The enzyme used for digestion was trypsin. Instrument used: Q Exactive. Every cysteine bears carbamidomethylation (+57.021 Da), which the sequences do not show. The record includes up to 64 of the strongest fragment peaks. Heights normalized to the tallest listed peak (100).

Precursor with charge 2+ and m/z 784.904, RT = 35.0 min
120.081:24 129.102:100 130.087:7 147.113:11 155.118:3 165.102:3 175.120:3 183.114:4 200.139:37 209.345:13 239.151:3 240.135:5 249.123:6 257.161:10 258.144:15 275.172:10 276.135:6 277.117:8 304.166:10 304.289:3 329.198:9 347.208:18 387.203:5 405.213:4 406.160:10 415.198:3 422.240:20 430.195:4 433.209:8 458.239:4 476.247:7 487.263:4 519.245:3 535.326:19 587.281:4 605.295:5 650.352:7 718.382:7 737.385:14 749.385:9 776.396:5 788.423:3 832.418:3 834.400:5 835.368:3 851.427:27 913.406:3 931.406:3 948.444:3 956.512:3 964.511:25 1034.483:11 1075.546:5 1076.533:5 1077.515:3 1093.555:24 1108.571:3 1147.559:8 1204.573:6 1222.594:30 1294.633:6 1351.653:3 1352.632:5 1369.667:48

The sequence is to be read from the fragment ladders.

The 2+ precursor at m/z 784.904 corresponds to a neutral mass of 1567.793 Da.

y series | from C-terminus | start H2O + H+ (19.018):
y1 147.113: +128.095 = K
y2 275.172: +128.059 = Q
y3 422.240: +147.068 = F
y4 535.326: +113.086 = L/I
y5 650.352: +115.026 = D
y6 737.385: +87.033 = S
y7 851.427: +114.042 = N
y8 964.511: +113.084 = L/I
y9 1093.555: +129.044 = E
y10 1222.594: +129.039 = E
y11 1369.667: +147.073 = F
How far from the last y ion to MH+? 199.13 = a gap that could be A + K

b ladder, read from the N-terminal end, beginning with a proton (1.007):
b2 200.139: +199.132 = a gap that could be A + K
b3 347.208: +147.069 = F
b4 476.247: +129.039 = E
b5 605.295: +129.048 = E
b6 718.382: +113.087 = L/I
b7 832.418: +114.036 = N
b9 1034.483: +202.065 = a gap that could be A + M, or D + S
b10 1147.559: +113.076 = L/I
b11 1294.633: +147.074 = F
Last b ion to whole peptide (MH+, less water): 256.16 = a gap that could be K + Q

Combined: {199.132}FEELNSDLFQK. These steps give only the mass of each gap. Leu and Ile weigh the same, so both are written L.

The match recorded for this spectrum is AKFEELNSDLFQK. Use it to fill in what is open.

AK accounts for the 199.132 gap (calc. 199.132).
Calculated mass 1567.788 Da; observed 1567.793 Da.

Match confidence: confident
Marked peaks:
- F immonium, 120.08
- y1-H2O+, 129.10
- y1-NH3+, 130.09
- y1+, 147.11
- b2-NH3+, 183.11
- b2+, 200.14
- internal FE-CO, 249.12
- y2-H2O+, 257.16
- y2-NH3+, 258.14
- y2+, 275.17
- internal FQ, 276.14
- internal FE, 277.12
- b3-H2O+, 329.20
- b3+, 347.21
- y3-NH3+, 405.21
- internal FEE, 406.16
- y3+, 422.24
- internal LNSD, 430.20
- b4-H2O+, 458.24
- b4+, 476.25
- internal FEEL, 519.25
- y4+, 535.33
- b5-H2O+, 587.28
- b5+, 605.30
- y5+, 650.35
- b6+, 718.38
- y6+, 737.39
- y12++, 749.39
- prec-NH3++, 776.40
- b7+, 832.42
- y7-NH3+, 834.40
- y7+, 851.43
- y8+, 964.51
- b9+, 1034.48
- y9-H2O+, 1075.55
- y9-NH3+, 1076.53
- y9+, 1093.56
- b10+, 1147.56
- y10+, 1222.59
- b11+, 1294.63
- y11-H2O+, 1351.65
- y11-NH3+, 1352.63
- y11+, 1369.67